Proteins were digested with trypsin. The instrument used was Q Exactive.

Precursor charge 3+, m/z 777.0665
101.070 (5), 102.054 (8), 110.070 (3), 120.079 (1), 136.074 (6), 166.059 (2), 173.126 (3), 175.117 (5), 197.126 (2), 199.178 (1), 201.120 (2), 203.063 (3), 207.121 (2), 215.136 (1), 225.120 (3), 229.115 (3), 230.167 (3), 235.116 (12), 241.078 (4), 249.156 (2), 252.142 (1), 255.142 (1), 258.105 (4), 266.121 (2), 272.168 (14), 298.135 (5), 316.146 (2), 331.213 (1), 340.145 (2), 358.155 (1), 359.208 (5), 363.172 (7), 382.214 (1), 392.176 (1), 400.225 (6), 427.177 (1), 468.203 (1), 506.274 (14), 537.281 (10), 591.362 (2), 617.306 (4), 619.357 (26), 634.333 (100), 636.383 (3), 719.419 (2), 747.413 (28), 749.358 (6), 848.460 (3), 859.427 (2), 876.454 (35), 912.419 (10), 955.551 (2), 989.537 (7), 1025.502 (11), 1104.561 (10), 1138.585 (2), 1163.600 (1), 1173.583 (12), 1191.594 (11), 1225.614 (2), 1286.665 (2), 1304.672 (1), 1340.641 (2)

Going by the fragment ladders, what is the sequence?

At charge 3+, a precursor m/z of 777.0665 gives a neutral mass of 2328.178 Da.

Reading from the C-terminal end, the y series starts at water plus a proton (19.018):
y1 175.117: +156.099 = R
y2 272.168: +97.051 = P
y3 400.225: +128.057 = Q
y4 537.281: +137.056 = H
y5 634.333: +97.052 = P
y6 749.358: +115.025 = D
y7 912.419: +163.061 = Y
y8 1025.502: +113.083 = L/I
y9 1138.585: +113.083 = L/I
y10 1225.614: +87.029 = S
y11 1340.641: +115.027 = D
Last y -> MH+ (whole peptide): 988.54 = residues left unassigned

The b ladder begins at 1.007 (a proton) and is read from the N-terminus:
b1 359.208: +358.201 = E with the terminal +229.16
b2 506.274: +147.066 = F
b3 619.357: +113.083 = L/I
b4 747.413: +128.056 = Q
b5 876.454: +129.041 = E
b6 989.537: +113.083 = L/I
b7 1104.561: +115.024 = D
b8 1191.594: +87.033 = S
b9 1304.672: +113.078 = L/I

Peptide match (tmt)-EFLQELDSLLYDPHQPR; calc. mass 2328.195 Da. The steps do not tell L from I, so the letters chosen there are not shown by the ladders.

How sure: 0.90
Fragment assignments: y5 (634.333), b5 (876.454), b4 (747.413), b3 (619.357), y2 (272.168), b2 (506.274), PH internal (235.116), b8-H2O (1173.583), b8 (1191.594), y8 (1025.502), y7 (912.419), b7 (1104.561), y4 (537.281), Imm-E (102.054), PHQ internal (363.172), b6 (989.537), Imm-Y (136.074), y3 (400.225), y6 (749.358), Imm-Q (101.070), b1 (359.208), LDS-H2O internal (298.135), y1 (175.117), y5-NH3 (617.306), QE internal (258.105), Imm-H (110.070), SL-CO internal (173.126), a5 (848.460), intact tag (230.167), DS internal (203.063), LD internal (229.115), b9-H2O (1286.665), SL internal (201.120), ELD-H2O internal (340.145), b5-NH3 (859.427), a3 (591.362), a4 (719.419), PH-CO internal (207.121), HQ internal (266.121), y10 (1225.614), LDS internal (316.146), y11 (1340.641), y9 (1138.585), ELD internal (358.155), a8 (1163.600), y2-NH3 (255.142), LYD internal (392.176), Imm-F (120.079), b9 (1304.672), y3-H2O (382.214), a1 (331.213)